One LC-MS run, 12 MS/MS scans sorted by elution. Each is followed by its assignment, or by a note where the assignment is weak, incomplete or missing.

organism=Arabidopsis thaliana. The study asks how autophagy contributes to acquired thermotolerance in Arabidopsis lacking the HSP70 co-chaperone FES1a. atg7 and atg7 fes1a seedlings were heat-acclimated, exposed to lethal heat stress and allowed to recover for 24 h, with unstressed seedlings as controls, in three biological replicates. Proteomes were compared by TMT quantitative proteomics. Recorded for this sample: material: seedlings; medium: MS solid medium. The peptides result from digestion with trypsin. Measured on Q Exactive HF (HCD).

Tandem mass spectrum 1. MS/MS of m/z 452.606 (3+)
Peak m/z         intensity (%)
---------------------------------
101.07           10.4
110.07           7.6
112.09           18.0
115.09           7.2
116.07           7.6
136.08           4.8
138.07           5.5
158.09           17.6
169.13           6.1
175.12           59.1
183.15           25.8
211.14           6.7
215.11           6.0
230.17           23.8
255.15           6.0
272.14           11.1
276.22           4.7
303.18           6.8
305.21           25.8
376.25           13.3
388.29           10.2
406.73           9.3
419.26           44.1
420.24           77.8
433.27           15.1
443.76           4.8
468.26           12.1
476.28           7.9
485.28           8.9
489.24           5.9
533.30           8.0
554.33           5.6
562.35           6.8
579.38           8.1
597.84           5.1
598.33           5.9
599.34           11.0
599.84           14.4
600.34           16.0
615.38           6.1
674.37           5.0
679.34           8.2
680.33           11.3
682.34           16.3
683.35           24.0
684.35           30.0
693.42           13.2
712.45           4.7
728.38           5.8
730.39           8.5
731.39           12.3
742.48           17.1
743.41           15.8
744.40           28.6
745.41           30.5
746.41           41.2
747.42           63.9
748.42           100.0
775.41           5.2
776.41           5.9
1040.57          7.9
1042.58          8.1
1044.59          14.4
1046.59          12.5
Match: (+304.21)-NPGAPVLLDR
Chance of being right: 90%
Chemical formula: C54[13C]7H103N15[15N]2O17; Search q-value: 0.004; Order taken from the database: P2-A4, V6-D9
Assignments: 175.12 -> y1; 419.26 -> b1; 305.21 -> tag ion; 112.09 -> imm. R-NH3; 158.09 -> y1-NH3; 272.14 -> y2-H2O; 615.38 -> y5; 712.45 -> y6

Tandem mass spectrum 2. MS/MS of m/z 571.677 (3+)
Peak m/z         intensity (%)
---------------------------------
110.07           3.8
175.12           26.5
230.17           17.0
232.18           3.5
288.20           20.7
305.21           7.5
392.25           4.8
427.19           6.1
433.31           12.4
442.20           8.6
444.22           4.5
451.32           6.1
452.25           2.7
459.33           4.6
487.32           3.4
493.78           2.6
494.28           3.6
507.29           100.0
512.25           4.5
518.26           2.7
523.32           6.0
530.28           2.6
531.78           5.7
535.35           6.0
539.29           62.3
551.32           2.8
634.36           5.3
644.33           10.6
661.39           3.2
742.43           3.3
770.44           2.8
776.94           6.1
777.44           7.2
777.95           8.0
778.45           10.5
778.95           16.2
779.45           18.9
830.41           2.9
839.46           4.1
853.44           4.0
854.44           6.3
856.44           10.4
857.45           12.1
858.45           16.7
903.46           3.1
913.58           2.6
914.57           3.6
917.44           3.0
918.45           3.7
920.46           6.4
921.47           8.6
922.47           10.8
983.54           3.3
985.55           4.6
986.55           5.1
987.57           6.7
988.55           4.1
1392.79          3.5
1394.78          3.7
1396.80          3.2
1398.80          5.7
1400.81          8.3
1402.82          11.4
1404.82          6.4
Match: (+304.21)-SHDGEK(+304.21)K(+304.21)
Chance of being right: 90%
Chemical formula: C56[13C]21H128N14[15N]6O22; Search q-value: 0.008; Order taken from the database: H2-D3, G4-K6
Assignments: 433.31 -> y1-H2O; 644.33 -> b3; 305.21 -> tag ion; 451.32 -> y1; 535.35 -> y4++; 392.25 -> b1; 110.07 -> imm. H; 661.39 -> y6++

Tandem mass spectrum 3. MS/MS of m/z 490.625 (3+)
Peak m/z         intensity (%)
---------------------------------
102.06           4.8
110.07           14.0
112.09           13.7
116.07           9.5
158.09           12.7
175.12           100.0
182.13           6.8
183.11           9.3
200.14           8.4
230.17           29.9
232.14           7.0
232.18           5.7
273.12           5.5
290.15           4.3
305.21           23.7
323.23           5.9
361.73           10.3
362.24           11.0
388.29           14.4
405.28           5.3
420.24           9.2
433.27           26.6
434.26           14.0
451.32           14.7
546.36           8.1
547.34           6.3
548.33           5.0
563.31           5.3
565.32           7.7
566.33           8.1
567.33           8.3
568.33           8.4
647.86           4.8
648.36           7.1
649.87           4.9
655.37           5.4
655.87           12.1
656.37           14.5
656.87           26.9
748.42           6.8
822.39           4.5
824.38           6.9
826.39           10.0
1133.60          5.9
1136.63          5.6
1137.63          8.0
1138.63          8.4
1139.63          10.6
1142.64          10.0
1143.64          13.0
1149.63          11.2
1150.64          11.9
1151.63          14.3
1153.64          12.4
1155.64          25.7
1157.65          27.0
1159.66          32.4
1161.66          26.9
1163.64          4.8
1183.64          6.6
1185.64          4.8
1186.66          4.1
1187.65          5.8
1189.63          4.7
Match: (+304.21)-GALSDK(+304.21)DR
Chance of being right: 99%
Chemical formula: C50[13C]14H110N14[15N]4O20; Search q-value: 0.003; Order taken from the database: S4-D5
Assignments: 175.12 -> y1; 433.27 -> b2; 305.21 -> tag ion; 112.09 -> imm. R-NH3; 158.09 -> y1-NH3; 362.24 -> b1; 361.73 -> y3++; 546.36 -> b3; 748.42 -> b5; 273.12 -> y2-NH3; 405.28 -> a2; 290.15 -> y2

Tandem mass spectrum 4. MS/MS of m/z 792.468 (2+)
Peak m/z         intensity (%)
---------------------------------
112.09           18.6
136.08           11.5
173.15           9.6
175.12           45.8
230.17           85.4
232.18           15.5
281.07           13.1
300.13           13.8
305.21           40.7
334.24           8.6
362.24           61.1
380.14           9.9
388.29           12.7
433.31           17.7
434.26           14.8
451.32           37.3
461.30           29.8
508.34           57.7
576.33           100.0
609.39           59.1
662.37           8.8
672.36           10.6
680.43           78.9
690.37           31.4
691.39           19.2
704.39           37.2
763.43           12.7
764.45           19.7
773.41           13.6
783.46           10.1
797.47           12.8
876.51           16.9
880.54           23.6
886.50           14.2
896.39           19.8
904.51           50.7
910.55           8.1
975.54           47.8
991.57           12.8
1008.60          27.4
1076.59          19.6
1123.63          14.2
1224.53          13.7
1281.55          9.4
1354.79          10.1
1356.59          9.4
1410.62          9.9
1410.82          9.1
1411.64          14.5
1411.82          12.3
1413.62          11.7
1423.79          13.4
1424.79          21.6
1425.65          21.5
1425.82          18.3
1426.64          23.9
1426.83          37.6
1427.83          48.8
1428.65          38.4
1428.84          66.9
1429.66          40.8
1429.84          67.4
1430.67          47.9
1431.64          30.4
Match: (+304.21)-GVDQSIATGK(+304.21)
Chance of being right: 99%
Chemical formula: C56[13C]14H120N14[15N]4O22; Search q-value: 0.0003; Order taken from the database: S5-I6
Assignments: 576.33 -> b3; 680.43 -> y4; 362.24 -> b1; 609.39 -> y3; 508.34 -> y2; 904.51 -> b6; 975.54 -> b7; 305.21 -> tag ion; 451.32 -> y1; 704.39 -> b4; 461.30 -> b2; 1008.60 -> y7; 880.54 -> y6; 1076.59 -> b8; 433.31 -> a2; 876.51 -> a6; 1123.63 -> y8; 886.50 -> b6-H2O; 773.41 -> b5-H2O; 991.57 -> y7-NH3; 783.46 -> precursor-H2O++; 334.24 -> a1

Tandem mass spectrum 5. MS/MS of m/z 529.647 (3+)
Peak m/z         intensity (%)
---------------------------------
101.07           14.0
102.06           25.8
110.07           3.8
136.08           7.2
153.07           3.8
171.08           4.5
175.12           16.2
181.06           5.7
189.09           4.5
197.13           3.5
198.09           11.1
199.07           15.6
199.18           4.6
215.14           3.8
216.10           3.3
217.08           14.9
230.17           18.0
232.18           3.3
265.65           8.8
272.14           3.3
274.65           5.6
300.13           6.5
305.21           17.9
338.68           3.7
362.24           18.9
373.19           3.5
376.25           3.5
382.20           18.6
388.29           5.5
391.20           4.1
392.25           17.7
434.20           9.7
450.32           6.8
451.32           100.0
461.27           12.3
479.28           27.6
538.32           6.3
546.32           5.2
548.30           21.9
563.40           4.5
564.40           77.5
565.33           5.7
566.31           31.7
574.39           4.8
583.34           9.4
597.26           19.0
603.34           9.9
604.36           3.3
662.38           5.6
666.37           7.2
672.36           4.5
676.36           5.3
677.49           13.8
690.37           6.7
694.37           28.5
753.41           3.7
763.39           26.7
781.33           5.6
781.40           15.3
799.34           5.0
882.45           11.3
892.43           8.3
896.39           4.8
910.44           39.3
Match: (+304.21)-SSSQSEILK(+304.21)
Chance of being right: 99%
Chemical formula: C56[13C]14H121N13[15N]4O23; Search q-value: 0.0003; Order taken from the database: none
Assignments: 451.32 -> y1; 564.40 -> y2; 910.44 -> b6; 566.31 -> b3; 694.37 -> b4; 479.28 -> b2; 763.39 -> b5-H2O; 102.06 -> imm. E; 548.30 -> b3-H2O; 305.21 -> tag ion; 392.25 -> b1; 199.07 -> int. SE-H2O; 781.40 -> b5; 217.08 -> int. SE; 101.07 -> imm. Q; 677.49 -> y3; 461.27 -> b2-H2O; 882.45 -> a6; 198.09 -> int. SQ-H2O; 892.43 -> b6-H2O; 666.37 -> a4; 538.32 -> a3; 676.36 -> b4-H2O; 546.32 -> y7-NH3++; 189.09 -> int. SE-CO; 753.41 -> a5; 216.10 -> int. SQ

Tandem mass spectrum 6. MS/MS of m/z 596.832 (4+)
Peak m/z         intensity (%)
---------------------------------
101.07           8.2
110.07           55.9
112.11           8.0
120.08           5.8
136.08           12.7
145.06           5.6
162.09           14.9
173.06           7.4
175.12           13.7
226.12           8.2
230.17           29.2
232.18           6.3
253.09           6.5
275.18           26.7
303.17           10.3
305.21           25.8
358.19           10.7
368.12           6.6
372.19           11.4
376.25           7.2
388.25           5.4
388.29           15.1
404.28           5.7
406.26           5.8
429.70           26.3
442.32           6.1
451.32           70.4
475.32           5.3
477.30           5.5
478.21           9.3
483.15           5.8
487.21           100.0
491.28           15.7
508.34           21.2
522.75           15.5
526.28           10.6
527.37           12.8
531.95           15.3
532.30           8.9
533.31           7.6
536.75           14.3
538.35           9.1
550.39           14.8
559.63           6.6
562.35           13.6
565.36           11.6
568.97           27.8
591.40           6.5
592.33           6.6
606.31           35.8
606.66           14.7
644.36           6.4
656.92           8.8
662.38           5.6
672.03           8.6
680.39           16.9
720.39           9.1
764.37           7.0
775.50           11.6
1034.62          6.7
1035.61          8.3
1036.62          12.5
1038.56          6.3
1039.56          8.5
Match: (+304.21)-ADDHDDVMQGIK(+304.21)K(+304.21)
Chance of being right: 99%
Chemical formula: C84[13C]21H173N21[15N]6O32S; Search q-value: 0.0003; Order taken from the database: G10-I11
Assignments: 487.21 -> b6++; 451.32 -> y1; 110.07 -> imm. H; 606.31 -> b3; 429.70 -> b5++; 305.21 -> tag ion; 491.28 -> b2; 536.75 -> b7++; 527.37 -> y4++; 372.19 -> b4++; 478.21 -> b6-H2O++; 656.92 -> y6++; 101.07 -> imm. Q; 376.25 -> b1; 592.33 -> precursor-H2O++++; 368.12 -> int. DDH; 253.09 -> int. DH; 591.40 -> y5++; 442.32 -> y2++; 483.15 -> int. DDHD

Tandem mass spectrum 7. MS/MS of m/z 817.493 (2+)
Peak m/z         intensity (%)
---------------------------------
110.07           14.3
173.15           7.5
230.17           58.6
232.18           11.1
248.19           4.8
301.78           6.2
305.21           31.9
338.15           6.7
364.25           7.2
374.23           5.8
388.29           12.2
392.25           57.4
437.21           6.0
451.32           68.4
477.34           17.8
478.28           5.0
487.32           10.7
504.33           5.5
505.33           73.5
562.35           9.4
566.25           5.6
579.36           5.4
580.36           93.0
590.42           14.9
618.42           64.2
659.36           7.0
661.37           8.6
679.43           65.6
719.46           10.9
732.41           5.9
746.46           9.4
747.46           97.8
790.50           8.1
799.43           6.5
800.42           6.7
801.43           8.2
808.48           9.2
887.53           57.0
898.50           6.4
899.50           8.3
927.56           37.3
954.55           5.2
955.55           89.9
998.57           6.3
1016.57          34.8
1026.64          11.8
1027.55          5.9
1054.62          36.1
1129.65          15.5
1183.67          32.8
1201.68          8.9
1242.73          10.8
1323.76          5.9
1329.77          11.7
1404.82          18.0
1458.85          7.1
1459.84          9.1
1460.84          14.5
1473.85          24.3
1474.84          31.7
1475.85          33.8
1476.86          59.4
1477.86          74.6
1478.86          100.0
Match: (+304.21)-SLIEAHVEK(+304.21)
Chance of being right: 99%
Chemical formula: C61[13C]14H126N14[15N]4O21; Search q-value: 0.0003; Order taken from the database: A5-H6
Assignments: 747.46 -> b4; 580.36 -> y2; 955.55 -> b6; 505.33 -> b2; 451.32 -> y1; 679.43 -> y3; 618.42 -> b3; 392.25 -> b1; 887.53 -> y5; 927.56 -> a6; 1054.62 -> b7; 1016.57 -> y6; 1183.67 -> b8; 305.21 -> tag ion; 477.34 -> a2; 1129.65 -> y7; 590.42 -> a3; 110.07 -> imm. H; 719.46 -> a4; 1242.73 -> y8; 487.32 -> b2-H2O; 562.35 -> y2-H2O; 808.48 -> precursor-H2O++; 364.25 -> a1; 338.15 -> int. EAH; 998.57 -> y6-H2O; 437.21 -> int. EAHV; 478.28 -> b6++

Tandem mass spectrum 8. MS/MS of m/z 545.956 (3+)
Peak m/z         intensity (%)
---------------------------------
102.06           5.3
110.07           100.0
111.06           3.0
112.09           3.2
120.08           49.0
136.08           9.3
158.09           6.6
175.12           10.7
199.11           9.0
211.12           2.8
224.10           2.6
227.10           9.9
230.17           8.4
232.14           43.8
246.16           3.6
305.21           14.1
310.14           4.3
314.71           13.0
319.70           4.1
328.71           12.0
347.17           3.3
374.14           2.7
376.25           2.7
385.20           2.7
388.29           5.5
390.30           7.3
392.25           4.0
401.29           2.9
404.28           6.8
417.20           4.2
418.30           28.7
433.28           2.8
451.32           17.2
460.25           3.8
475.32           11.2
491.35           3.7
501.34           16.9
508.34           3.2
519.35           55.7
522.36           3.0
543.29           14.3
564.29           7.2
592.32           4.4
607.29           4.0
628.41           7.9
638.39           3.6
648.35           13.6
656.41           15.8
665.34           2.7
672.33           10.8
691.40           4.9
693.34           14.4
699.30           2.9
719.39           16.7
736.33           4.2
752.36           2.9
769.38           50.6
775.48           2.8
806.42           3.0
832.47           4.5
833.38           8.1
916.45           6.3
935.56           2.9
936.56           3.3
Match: (+304.21)-LTHFPEM(+15.99)LDGR
Chance of being right: 99%
Chemical formula: C66[13C]7H115N17[15N]2O21S; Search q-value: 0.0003; Order taken from the database: none
Assignments: 110.07 -> imm. H; 519.35 -> b2; 769.38 -> y7-CH4SO; 120.08 -> imm. F; 232.14 -> y2; 418.30 -> b1; 501.34 -> b2-H2O; 656.41 -> b3; 543.29 -> y5-CH4SO; 305.21 -> tag ion; 328.71 -> b3++; 672.33 -> y6-CH4SO; 175.12 -> y1; 227.10 -> int. PE; 199.11 -> int. PE-CO; 833.38 -> y7; 628.41 -> a3; 390.30 -> a1; 158.09 -> y1-NH3; 916.45 -> y8-CH4SO; 102.06 -> imm. E; 417.20 -> y7++; 736.33 -> y6; 319.70 -> b3-H2O++; 607.29 -> y5; 460.25 -> y4; 491.35 -> a2; 638.39 -> b3-H2O; 347.17 -> y3; 112.09 -> imm. R-NH3; 374.14 -> int. PEM(+15.99); 385.20 -> y7-CH4SO++

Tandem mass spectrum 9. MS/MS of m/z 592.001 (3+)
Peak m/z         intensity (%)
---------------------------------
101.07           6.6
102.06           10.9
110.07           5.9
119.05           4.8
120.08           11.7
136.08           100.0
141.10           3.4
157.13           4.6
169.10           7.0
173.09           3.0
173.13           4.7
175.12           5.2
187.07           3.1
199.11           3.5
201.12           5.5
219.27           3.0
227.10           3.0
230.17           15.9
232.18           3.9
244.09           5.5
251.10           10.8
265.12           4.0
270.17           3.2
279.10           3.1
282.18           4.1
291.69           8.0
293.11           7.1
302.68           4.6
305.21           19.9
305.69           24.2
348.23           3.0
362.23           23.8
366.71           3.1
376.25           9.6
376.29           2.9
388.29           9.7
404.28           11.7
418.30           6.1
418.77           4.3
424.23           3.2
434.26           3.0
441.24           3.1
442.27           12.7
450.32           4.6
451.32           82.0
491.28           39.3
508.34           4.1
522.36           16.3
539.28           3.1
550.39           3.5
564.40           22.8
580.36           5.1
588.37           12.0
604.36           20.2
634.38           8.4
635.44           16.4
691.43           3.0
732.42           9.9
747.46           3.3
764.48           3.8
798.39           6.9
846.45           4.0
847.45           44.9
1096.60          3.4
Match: (+304.21)-ADLQDYEALK(+304.21)
Chance of being right: 99%
Chemical formula: C67[13C]14H130N14[15N]4O25; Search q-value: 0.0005; Order taken from the database: none
Assignments: 136.08 -> imm. Y; 451.32 -> y1; 847.45 -> b5; 491.28 -> b2; 564.40 -> y2; 604.36 -> b3; 305.21 -> tag ion; 635.44 -> y3; 102.06 -> imm. E; 251.10 -> int. DY-CO; 732.42 -> b4; 376.25 -> b1; 293.11 -> int. YE; 101.07 -> imm. Q; 244.09 -> int. QD; 265.12 -> int. YE-CO; 764.48 -> y4; 747.46 -> y4-NH3; 279.10 -> int. DY

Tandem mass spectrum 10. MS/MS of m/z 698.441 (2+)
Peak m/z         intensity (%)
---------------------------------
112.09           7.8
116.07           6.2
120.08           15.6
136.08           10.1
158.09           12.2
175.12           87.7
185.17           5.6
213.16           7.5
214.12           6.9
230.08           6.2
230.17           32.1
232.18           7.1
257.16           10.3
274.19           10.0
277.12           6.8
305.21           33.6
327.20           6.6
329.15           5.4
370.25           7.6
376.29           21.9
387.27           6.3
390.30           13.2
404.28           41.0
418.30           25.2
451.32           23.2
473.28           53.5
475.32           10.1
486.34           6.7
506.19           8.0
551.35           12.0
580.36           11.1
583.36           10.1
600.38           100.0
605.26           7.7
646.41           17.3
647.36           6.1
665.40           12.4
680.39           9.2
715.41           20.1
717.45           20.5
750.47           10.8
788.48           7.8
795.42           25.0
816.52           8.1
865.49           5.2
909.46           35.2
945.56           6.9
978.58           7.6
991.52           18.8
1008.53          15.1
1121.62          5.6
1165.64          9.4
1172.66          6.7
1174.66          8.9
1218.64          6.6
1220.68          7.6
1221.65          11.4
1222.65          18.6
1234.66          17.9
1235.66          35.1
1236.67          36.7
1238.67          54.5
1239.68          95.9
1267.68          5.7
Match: (+304.21)-ILDAVEK(+304.21)
Chance of being right: 70%
Also possible: (+304.21)-LLDAVEK(+304.21) (confidence 15%)
Mass alone cannot separate the I and L versions.
Assignments for the leading candidate: 305.21 -> tag ion; 418.30 -> b1; 451.32 -> y1; 717.45 -> b4; 646.41 -> b3; 390.30 -> a1; 580.36 -> y2; 750.47 -> y4; 816.52 -> b5; 978.58 -> y6; 945.56 -> b6; 865.49 -> y5
Likely co-fragmented peptide: (+304.21)-VFEDNVLVR/2 at m/z 697.90, with 175.12 -> y1; 274.19 -> y2; 387.27 -> y3; 486.34 -> y4; 551.35 -> b2; 600.38 -> y5; 680.39 -> b3; 715.41 -> y6; 795.42 -> b4; 909.46 -> b5; 991.52 -> y8; 1008.53 -> b6; 1121.62 -> b7

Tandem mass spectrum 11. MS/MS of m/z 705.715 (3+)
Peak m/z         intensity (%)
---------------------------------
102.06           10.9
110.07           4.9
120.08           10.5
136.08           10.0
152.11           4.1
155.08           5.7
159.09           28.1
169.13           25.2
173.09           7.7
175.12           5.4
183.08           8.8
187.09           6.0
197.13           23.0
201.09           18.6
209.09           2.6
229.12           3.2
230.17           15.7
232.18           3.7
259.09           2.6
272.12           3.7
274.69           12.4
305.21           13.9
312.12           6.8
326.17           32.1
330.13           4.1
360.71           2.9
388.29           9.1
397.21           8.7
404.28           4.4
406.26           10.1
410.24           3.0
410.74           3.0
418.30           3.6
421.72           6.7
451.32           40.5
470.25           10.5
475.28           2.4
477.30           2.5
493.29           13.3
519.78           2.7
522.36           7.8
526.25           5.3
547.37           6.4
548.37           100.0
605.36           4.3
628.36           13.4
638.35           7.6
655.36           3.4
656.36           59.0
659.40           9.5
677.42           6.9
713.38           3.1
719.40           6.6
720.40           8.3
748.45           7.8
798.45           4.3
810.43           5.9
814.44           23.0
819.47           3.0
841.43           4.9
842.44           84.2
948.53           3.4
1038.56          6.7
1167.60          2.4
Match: (+304.21)-TSYWPVEAEAEPK(+304.21)
Chance of being right: 99%
Chemical formula: C85[13C]14H149N17[15N]4O29; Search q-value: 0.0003; Order taken from the database: P5-V6, A8-E9
Assignments: 548.37 -> y2; 842.44 -> b4; 656.36 -> b3; 451.32 -> y1; 326.17 -> int. PVE; 159.09 -> imm. W; 169.13 -> int. PV-CO; 814.44 -> a4; 197.13 -> int. PV; 201.09 -> int. EA; 305.21 -> tag ion; 628.36 -> a3; 493.29 -> b2; 274.69 -> y2++; 102.06 -> imm. E; 406.26 -> b1; 136.08 -> imm. Y; 659.40 -> y3-H2O; 183.08 -> int. EA-H2O; 397.21 -> int. PVEA; 748.45 -> y4; 173.09 -> int. EA-CO; 638.35 -> b3-H2O; 677.42 -> y3; 312.12 -> int. EAE-H2O; 1038.56 -> b6; 526.25 -> int. PVEAE; 330.13 -> int. EAE; 272.12 -> int. AEA; 948.53 -> y6; 229.12 -> int. VE; 1167.60 -> b7; 475.28 -> b2-H2O

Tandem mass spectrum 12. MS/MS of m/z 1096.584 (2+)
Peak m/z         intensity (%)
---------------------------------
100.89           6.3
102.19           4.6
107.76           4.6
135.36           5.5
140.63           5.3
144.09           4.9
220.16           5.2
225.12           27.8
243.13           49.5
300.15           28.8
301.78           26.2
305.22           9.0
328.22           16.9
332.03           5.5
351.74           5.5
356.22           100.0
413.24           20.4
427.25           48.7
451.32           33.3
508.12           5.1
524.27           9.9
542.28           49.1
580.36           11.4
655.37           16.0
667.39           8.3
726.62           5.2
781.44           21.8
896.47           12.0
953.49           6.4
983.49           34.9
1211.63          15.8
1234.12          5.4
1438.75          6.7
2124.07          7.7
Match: (+42.01)-SLLADLVNLDISDNSEK(+304.21)
Chance of being right: 99%
Chemical formula: C88[13C]7H159N21[15N]2O35; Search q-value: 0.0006; Order taken from the database: S1-L2, N8-I11
Assignments: 356.22 -> b3; 243.13 -> b2; 542.28 -> b5; 427.25 -> b4; 983.49 -> y6; 451.32 -> y1; 300.15 -> int. LAD; 225.12 -> b2-H2O; 781.44 -> y4; 413.24 -> int. LLAD; 328.22 -> a3; 655.37 -> b6; 896.47 -> y5; 580.36 -> y2; 524.27 -> b5-H2O; 305.22 -> tag ion; 667.39 -> y3; 1438.75 -> y10